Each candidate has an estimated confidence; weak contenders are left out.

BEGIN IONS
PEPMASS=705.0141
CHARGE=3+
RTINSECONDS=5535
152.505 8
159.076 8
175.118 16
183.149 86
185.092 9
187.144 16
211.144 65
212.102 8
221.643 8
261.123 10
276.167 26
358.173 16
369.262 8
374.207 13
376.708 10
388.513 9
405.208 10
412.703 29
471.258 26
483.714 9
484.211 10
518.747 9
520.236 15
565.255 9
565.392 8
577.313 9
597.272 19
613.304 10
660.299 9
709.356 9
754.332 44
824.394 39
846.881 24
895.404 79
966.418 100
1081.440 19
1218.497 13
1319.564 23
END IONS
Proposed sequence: LPLPPYITHDPDAYDETR [confident, 99%]
Mods: none
Molecular formula: C96H141N23O31
From protein: S-adenosylmethionine:tRNA ribosyltransferase-isomerase (queA, Q1LJ60)
Position in protein: 152-169
Taxon: Cupriavidus metallidurans
Fragment assignments: y1 at 175.118, a2 at 183.149, b2 at 211.144, internal-PY at 261.123, y2 at 276.167, internal-PPY at 358.173, internal-PYI at 374.207, y3 at 405.208, internal-LPPY at 471.258, y8^2 at 483.714, y8^2 M+1 at 484.211, y4 at 520.236, y15^3 at 597.272, y6 at 754.332, y14^2 at 846.881, y15^2 at 895.404, y8 at 966.418, y9 at 1081.440, y10 at 1218.497, y11 at 1319.564

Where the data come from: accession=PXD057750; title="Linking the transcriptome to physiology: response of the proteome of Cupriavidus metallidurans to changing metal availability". Organism of origin: Cupriavidus metallidurans CH34. Recorded for this sample: medium: Tris-buffered mineral salt medium with sodium gluconate. Proteins were subjected to digestion with trypsin. Run on Orbitrap Exploris 480, fragmented with HCD.